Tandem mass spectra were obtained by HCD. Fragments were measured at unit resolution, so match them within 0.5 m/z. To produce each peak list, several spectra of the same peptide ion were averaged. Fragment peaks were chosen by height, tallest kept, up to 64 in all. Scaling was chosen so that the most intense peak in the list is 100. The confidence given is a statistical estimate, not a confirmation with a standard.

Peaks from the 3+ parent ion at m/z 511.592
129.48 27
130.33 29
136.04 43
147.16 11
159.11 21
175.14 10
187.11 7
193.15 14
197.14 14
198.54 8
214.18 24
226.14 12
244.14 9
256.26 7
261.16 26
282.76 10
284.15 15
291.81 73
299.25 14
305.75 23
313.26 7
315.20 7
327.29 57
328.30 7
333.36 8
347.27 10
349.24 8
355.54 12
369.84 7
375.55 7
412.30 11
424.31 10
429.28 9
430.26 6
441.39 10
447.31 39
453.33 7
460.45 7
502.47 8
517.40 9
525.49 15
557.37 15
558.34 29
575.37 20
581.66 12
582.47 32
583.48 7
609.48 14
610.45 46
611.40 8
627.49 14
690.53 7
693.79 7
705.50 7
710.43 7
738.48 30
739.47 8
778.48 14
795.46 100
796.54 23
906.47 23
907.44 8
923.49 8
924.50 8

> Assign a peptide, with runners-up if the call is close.
GRLPWQGYQGENK (prob. 99%)

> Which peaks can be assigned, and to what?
{"136.04": "imm Y", "147.16": "y1", "159.11": "imm W", "197.14": "b2-NH3", "214.18": "b2", "261.16": "y2", "299.25": "a3", "305.75": "b5^2+", "327.29": "b3", "424.31": "b4", "429.28": "y4-H2O", "447.31": "y4", "453.33": "y8-H2O^2+", "557.37": "y5-H2O", "558.34": "y5-NH3", "575.37": "y5", "582.47": "a5", "610.45": "b5", "611.40": "b5 M+1", "778.48": "b7-NH3 or y7-NH3", "795.46": "y7 or b7", "906.47": "y8-NH3", "907.44": "y8-NH3 M+1", "923.49": "y8"}

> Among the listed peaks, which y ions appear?
y1, y2, y4, y5 and y8.